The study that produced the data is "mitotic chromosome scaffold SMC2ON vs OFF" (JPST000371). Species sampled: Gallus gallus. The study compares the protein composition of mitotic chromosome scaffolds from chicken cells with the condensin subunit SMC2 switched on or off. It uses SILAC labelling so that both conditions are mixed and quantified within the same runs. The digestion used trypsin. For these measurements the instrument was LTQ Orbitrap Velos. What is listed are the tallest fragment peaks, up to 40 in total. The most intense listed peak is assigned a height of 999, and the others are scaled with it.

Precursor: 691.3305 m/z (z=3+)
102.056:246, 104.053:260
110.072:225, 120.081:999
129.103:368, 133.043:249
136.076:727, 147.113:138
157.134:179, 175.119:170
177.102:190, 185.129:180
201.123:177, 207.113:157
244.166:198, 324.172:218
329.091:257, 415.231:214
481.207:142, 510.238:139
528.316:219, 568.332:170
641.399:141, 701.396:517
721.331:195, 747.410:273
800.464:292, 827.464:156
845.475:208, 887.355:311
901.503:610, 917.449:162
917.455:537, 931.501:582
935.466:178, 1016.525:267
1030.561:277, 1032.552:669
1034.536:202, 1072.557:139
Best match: EGC(+57.02)TGSFTSIMGYLYHIK(+8.01)
Chance of being right: 0.60
Not ruled out: something else [0.40]
Peaks accounted for:
a1: 102.056
imm. M: 104.053
imm. H: 110.072
imm. F: 120.081
imm. C(cam): 133.043
imm. Y: 136.076
b3-H2O: 329.091
y4: 568.332
y6-NH3: 827.464
y7: 901.503
y8: 1032.552